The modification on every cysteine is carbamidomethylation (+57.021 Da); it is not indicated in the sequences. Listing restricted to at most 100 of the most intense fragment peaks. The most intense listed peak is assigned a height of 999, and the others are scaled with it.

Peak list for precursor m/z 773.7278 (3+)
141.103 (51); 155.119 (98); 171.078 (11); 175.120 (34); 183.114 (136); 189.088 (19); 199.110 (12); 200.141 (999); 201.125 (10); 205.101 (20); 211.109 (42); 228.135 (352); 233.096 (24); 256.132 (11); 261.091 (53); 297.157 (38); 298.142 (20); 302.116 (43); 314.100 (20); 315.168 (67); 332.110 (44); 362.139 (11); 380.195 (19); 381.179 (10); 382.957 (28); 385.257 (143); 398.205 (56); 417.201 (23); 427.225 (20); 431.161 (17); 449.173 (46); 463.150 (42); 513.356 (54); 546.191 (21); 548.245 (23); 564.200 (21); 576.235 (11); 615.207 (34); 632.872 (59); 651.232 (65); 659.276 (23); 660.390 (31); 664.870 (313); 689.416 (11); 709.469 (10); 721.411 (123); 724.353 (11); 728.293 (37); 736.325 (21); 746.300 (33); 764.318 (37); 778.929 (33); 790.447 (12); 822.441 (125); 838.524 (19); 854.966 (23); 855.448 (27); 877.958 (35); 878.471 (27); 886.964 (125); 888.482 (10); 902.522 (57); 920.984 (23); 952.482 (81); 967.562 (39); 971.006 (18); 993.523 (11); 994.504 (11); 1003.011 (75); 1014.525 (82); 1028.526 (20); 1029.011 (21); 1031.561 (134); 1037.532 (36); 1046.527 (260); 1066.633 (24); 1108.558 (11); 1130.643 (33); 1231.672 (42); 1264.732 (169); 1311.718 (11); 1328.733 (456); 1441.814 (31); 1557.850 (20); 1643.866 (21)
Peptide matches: {"NISTMESDLPTVEELM[Oxidation]KPIR": "high"}
PTMs: oxidation on M16
Formula: C98H167N25O35S2
Calculated monoisotopic mass: 2318.1498 Da
Precursor mass error: +5.1 ppm
Explained intensity: 85%
Bonds covered: 15 of 19
Protein's organism: Homo sapiens
Stretches of unproven order: N1-I2, T11-V12, E14-L15, P18-I19
Annotated peaks:
  200.141 a2+
  1328.733 y11+
  228.135 b2+
  664.870 y11++
  1046.527 y18++
  1264.732 y11-CH4SO+
  385.257 y3+
  183.114 IS-H2O internal
  1031.561 y8+
  886.964 y15++
  822.441 y14++
  721.411 y12++
  1014.525 y8-NH3+
  952.482 y16++
  1003.011 y17++
  315.168 b3+
  632.872 y11-CH4SO++
  902.522 y7+
  398.205 b4-H2O+
  513.356 y4+
  261.091 ME internal
  449.173 STME internal
  332.110 ESD internal
  211.109 b2-NH3+
  1231.672 y10+
  463.150 MESD internal
  967.562 y8-CH4SO+
  297.157 b3-H2O+
  877.958 y15-H2O++
  175.120 y1+
  746.300 b7-NH3+
  778.929 y13++
  660.390 y5+
  1441.814 y12+
  1066.633 y9-CH4SO+
  233.096 TM internal
  659.276 b6-NH3+
  854.966 y15-CH4SO++
  1643.866 y14+
  427.225 DLPT internal
  314.100 ESD-H2O internal
  298.142 b3-NH3+
  205.101 TM-CO internal
  189.088 ST internal
  838.524 y7-CH4SO+
  971.006 y17-CH4SO++
  199.110 PT internal
  790.447 y14-CH4SO++
  171.078 ST-H2O internal
  362.139 TME internal
  689.416 y12-CH4SO++
  1311.718 y11-NH3+
  994.504 y17-NH3++
  201.125 IS internal

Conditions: Sample from Homo sapiens. The protein sample was treated with trypsin for digestion. Fragmentation mode: HCD.